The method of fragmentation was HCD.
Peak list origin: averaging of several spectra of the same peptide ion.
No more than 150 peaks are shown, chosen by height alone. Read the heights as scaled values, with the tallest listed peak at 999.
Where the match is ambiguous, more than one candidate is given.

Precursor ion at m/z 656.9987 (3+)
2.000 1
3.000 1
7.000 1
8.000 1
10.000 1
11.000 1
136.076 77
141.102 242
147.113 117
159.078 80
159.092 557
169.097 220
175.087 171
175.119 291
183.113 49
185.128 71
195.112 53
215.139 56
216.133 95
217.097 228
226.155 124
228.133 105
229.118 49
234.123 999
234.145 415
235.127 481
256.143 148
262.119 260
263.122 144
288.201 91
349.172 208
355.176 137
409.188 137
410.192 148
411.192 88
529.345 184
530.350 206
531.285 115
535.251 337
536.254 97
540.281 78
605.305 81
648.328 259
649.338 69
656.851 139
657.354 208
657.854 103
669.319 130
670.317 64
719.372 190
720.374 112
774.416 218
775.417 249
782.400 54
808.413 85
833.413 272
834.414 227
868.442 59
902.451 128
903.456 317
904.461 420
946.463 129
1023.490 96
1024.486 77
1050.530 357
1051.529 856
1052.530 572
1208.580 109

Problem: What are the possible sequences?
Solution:
- APWPKNEAELNALWDSK | 99%

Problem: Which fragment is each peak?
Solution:
- y1, 147.113
- y2, 234.145
- y3, 349.172
- y3 2+, 175.087
- y4, 535.251
- y5, 648.328
- y6, 719.372
- y7, 833.413
- b2, 169.097
- b3, 355.176
- b9, 1023.490
- y2-H2O, 216.133
- a2, 141.102
- PKNEA internal, 540.281
- PKNEAE internal, 669.319
- immonium W, 159.092
- y4 isotope, 536.254
- y5 isotope, 649.338
- PKNEAE internal isotope, 670.317
- y6 isotope, 720.374
- y7 isotope, 834.414
- b9 isotope, 1024.486

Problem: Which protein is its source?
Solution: Tail-specific protease (prc, P23865), residues 153 to 169.

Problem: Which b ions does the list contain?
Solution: b2, b3 and b9.